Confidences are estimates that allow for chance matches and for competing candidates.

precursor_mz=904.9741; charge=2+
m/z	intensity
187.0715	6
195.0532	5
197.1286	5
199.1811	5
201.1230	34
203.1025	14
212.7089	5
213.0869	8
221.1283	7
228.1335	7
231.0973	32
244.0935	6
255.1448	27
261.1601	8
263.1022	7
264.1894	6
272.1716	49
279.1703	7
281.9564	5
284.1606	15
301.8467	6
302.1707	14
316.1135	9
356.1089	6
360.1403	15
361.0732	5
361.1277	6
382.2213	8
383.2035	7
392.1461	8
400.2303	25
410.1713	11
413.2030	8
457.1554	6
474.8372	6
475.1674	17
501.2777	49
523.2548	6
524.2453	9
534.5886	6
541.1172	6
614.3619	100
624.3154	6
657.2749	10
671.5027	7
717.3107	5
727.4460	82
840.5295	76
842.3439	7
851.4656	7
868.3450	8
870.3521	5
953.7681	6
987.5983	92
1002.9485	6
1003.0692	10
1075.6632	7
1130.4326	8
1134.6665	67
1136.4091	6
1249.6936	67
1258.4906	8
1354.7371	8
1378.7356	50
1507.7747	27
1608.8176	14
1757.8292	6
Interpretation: SLTEEDFFLILTQPR
Reliability: 0.99
Also possible: none found
Modifications: none; Chemical formula: C83H129N19O26; Calculated mass: 1807.9356 Da; Bonds covered: 12 of 14; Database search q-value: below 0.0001; Source protein: ATP-dependent protease ATPase subunit HslU (hslU, Q8KD63); Precursor neutral mass: 1807.934 Da; Order not fixed by the main ion series: S1-L2, P14-R15
Peak annotations:
m/z 272.1716: y2
m/z 400.2303: y3
m/z 501.2777: y4
m/z 614.3619: y5
m/z 727.4460: y6
m/z 840.5295: y7
m/z 987.5983: y8
m/z 1134.6665: y9
m/z 1249.6936: y10
m/z 1378.7356: y11
m/z 1507.7747: y12
m/z 1608.8176: y13
m/z 201.1230: b2
m/z 302.1707: b3
m/z 255.1448: y2-NH3
m/z 382.2213: y3-H2O
m/z 383.2035: y3-NH3
m/z 284.1606: b3-H2O
m/z 413.2030: b4-H2O
m/z 657.2749: b6-H2O
m/z 203.1025: int. TE-CO
m/z 213.0869: int. TE-H2O
m/z 231.0973: int. TE
m/z 261.1601: int. FL
m/z 263.1022: int. DF
m/z 360.1403: int. TEE
m/z 392.1461: int. EDF
m/z 410.1713: int. DFF
m/z 475.1674: int. TEED
m/z 523.2548: int. DFFL

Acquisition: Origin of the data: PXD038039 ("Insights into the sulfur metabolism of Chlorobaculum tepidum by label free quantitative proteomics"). Organism: Chlorobaculum tepidum TLS. Experimental condition: material: whole cell lysate; time: 40 hours post incubation. Peptides were generated by digestion with trypsin. Fragmented using HCD.